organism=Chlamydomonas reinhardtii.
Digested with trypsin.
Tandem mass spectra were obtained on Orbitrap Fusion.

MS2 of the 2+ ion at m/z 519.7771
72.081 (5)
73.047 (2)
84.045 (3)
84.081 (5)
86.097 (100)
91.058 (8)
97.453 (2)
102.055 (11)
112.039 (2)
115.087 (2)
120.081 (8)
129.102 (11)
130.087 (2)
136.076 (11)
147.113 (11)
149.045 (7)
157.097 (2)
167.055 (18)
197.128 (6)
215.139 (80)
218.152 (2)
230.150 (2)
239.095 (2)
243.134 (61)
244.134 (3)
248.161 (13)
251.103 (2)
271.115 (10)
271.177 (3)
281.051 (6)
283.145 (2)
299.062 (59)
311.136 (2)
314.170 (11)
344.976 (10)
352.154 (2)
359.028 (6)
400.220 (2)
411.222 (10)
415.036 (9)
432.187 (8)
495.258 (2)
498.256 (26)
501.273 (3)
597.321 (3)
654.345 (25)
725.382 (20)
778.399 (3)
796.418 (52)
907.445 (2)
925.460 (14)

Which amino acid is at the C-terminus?
The residue is lysine (K).

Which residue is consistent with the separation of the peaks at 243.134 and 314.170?
The match is alanine (A): gap 71.036, residue mass 71.037.

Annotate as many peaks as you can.
72.081  V immonium
84.045  E-H2O immonium
84.081  K-NH3 immonium
86.097  L/I immonium
102.055  E immonium
129.102  y1-H2O
130.087  y1-NH3
136.076  Y immonium
147.113  y1
157.097  int(GV)
215.139  a2
230.150  y2-H2O
243.134  b2
248.161  y2
251.103  int(SY)
314.170  b3
411.222  y3
498.256  y4
597.321  y5
654.345  y6
725.382  y7
796.418  y8
907.445  y9-H2O
925.460  y9

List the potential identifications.
- LEAAGVSYTK: very high, 99%